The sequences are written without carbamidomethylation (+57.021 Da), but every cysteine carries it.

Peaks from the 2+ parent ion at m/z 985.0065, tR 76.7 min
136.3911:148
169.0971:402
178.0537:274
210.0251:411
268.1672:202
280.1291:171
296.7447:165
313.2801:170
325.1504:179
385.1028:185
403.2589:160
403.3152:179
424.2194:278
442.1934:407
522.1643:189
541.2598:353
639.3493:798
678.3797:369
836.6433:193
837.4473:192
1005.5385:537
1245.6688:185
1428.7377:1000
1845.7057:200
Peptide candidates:
  SDAPAVPSPAAPAPTPPPSGGK (60%)
Precursor neutral mass: 1967.998 Da
Fragment assignments: int(AP) 169.0971 | int(PAV) 268.1672 | int(PSPAA) 424.2194 | b_5 442.1934 | b_6 541.2598 | y_7 639.3493 | y_9 837.4473 | y_11 1005.5385 | y_16 1428.7377

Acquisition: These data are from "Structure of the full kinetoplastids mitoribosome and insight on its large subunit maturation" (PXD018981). Organisms in this study: Leishmania tarentolae and Trypanosoma cruzi cruzi. The digest was prepared with trypsin. The instrument in this experiment was Q Exactive.